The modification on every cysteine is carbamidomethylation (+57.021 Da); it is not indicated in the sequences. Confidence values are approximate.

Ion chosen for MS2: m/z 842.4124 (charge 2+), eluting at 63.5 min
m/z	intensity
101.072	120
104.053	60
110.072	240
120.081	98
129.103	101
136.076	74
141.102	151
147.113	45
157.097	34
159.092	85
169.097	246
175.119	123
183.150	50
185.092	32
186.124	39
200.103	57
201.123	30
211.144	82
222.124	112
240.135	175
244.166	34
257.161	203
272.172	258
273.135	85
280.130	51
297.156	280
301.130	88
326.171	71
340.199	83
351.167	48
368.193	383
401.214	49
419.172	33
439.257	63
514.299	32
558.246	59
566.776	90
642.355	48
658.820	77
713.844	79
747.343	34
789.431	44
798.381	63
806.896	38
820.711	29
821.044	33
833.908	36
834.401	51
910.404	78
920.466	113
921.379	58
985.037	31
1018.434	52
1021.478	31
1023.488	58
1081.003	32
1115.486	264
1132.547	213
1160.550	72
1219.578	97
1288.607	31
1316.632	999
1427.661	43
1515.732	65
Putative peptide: APAQPSPDMFQLEPR, 99%
Mods: none
Formula: C74H114N20O23S
Share of listed intensity explained: 65%
Cleavages seen: 13 of 14
Protein: Cadherin-16 (CDH16, O75309)
Protein positions: 171-185
Peak assignments: imm Q (101.072), imm M (104.053), imm F (120.081), a(2) (141.102), int PS-CO (157.097), b(2) (169.097), y(1) (175.119), int PS (185.092), int AQ (200.103), b(3)-H2O (222.124), b(3) (240.135), y(2) (272.172), int PAQ (297.156), a(4) (340.199), b(4)-NH3 (351.167), b(4) (368.193), y(3) (401.214), y(4) (514.299), y(9)²⁺ (566.776), y(5) (642.355), y(11)²⁺ (658.820), y(12)-H2O²⁺ (713.844), y(6) (789.431), y(14)-NH3²⁺ (798.381), y(14)²⁺ (806.896), y(7) (920.466), y(9) (1132.547), y(10) (1219.578), y(11) (1316.632), y(12)-NH3 (1427.661), y(13) (1515.732)

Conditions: The sample is from Homo sapiens. Sample details: material: kidney tissue; method: LC-MS/MS, Q Exactive HF. How were the ions fragmented? By HCD.